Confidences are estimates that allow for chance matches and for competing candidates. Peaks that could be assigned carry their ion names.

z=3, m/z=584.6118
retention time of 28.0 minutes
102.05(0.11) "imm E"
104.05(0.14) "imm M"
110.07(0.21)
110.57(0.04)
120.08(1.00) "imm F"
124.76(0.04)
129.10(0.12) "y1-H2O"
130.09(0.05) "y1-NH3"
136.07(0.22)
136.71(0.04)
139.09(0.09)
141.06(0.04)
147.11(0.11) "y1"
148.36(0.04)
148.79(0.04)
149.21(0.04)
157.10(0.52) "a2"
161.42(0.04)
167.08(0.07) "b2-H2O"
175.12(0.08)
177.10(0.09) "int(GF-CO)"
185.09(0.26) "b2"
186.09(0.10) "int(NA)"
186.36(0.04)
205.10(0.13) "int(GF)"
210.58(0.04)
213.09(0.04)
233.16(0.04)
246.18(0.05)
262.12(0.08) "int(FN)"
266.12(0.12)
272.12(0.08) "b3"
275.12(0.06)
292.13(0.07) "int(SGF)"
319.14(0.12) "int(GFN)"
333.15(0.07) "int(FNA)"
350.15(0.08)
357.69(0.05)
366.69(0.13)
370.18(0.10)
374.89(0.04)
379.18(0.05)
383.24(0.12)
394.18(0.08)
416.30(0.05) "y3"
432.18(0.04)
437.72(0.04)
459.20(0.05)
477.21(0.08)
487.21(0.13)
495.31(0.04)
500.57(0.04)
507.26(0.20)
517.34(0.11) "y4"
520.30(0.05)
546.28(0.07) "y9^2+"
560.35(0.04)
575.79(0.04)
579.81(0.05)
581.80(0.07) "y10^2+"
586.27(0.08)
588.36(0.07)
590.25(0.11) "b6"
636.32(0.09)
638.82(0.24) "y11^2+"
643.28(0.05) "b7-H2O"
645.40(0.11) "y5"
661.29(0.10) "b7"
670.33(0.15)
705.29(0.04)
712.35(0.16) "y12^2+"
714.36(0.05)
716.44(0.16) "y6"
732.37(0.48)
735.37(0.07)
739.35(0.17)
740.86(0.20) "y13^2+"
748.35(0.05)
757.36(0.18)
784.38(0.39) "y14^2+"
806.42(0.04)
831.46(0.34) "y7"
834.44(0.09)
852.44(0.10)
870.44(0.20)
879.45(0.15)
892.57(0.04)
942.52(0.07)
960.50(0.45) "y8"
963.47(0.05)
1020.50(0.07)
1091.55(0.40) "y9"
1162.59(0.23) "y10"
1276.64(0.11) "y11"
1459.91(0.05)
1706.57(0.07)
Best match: [Acetyl]-AASGFNAMEDAQTLRK
Conf.: 90%
Modifications: acetylation on the N-terminus; Chemical formula: C73H118N22O26S; Error: -9.8 ppm; Protein: Annexin A4 (ANXA4, P09525); Organism: Homo sapiens

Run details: Sample species: Homo sapiens. The proteins had been digested by trypsin. Which fragmentation method? HCD.